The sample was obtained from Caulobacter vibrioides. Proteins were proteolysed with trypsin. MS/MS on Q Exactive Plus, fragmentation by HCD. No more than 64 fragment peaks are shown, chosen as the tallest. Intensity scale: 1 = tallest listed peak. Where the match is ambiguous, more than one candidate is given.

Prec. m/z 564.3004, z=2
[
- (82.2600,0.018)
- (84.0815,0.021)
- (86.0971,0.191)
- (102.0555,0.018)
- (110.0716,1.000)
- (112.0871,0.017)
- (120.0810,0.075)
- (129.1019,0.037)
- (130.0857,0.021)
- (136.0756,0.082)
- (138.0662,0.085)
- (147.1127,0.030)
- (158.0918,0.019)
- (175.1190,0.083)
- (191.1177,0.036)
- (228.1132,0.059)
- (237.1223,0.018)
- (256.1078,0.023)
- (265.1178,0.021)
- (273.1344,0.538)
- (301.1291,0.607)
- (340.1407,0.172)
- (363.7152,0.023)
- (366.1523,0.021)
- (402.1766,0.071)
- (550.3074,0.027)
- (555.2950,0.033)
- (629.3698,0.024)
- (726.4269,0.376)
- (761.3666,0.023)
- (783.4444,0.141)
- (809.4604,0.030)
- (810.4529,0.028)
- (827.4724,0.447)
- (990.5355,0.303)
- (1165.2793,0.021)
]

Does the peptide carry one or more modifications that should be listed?
The answer is no.

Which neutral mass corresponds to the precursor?
Applying (m/z − 1.00728) × 2 yields 1126.586 Da.

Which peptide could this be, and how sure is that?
{"HYTPLNNIR": "99%"}

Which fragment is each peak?
86.10 -> imm(L/I) | 110.07 -> imm(H) | 112.09 -> imm(R-NH3) | 136.08 -> imm(Y) | 158.09 -> y1-NH3 | 175.12 -> y1 | 237.12 -> internal-YT-CO | 265.12 -> internal-YT | 273.13 -> a2 | 301.13 -> b2 | 363.72 -> y6^2 | 402.18 -> b3 | 555.30 -> precursor-H2O^2 | 629.37 -> y5 | 726.43 -> y6 | 809.46 -> y7-H2O | 810.45 -> y7-NH3 | 827.47 -> y7 | 990.54 -> y8